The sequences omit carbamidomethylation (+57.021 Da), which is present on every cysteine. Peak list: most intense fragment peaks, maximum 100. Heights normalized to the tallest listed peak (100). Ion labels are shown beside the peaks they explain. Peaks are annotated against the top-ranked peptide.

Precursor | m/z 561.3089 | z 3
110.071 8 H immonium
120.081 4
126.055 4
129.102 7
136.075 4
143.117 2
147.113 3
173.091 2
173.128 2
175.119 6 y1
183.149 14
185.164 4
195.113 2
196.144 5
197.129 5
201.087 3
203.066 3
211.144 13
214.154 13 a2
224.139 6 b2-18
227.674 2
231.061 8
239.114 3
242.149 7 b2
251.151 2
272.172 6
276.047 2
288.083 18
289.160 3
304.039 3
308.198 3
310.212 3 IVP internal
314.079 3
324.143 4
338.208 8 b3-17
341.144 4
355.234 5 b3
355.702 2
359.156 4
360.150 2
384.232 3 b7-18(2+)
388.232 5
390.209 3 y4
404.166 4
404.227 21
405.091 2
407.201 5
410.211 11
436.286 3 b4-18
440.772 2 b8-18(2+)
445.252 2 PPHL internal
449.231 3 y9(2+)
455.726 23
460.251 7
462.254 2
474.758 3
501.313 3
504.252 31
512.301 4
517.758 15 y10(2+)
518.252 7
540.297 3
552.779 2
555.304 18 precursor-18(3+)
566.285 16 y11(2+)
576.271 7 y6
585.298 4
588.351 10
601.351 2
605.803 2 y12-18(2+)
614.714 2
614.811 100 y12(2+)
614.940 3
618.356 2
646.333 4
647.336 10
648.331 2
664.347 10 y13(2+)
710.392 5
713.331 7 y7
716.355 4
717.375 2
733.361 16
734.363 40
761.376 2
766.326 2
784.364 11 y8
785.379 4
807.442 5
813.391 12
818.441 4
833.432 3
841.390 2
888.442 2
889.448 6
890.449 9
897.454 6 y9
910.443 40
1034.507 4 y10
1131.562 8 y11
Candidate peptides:
1) QLIVPPHLAHGESGAR - 99%
Mods: none | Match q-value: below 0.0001 | Protein: Peptidyl-prolyl cis-trans isomerase FKBP10 (FKBP10, Q96AY3) | Order not fixed by the main ion series: Q1-L2, G11-E12, S13-A15
Probable second peptide in the scan: DDGVSWSTPR, 2+, precursor 560.26. Ions: b2 231.061, y2 272.172, b3 288.083, y4 460.251, y5 646.333, y6 733.361, y8 889.448

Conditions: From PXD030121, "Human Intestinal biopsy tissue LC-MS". The analysed material came from Homo sapiens. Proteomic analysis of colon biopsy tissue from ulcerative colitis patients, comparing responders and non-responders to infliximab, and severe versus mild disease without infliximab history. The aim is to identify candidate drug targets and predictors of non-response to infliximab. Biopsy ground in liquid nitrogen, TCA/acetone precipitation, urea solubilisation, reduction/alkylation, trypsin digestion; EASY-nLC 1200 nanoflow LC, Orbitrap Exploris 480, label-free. Experimental condition: material: colon biopsy tissue; clinical group: severe ulcerative colitis; treatment: none (no infliximab history). Protease for the digest: trypsin. Note that the data were acquired on Orbitrap Exploris 480 with HCD fragmentation.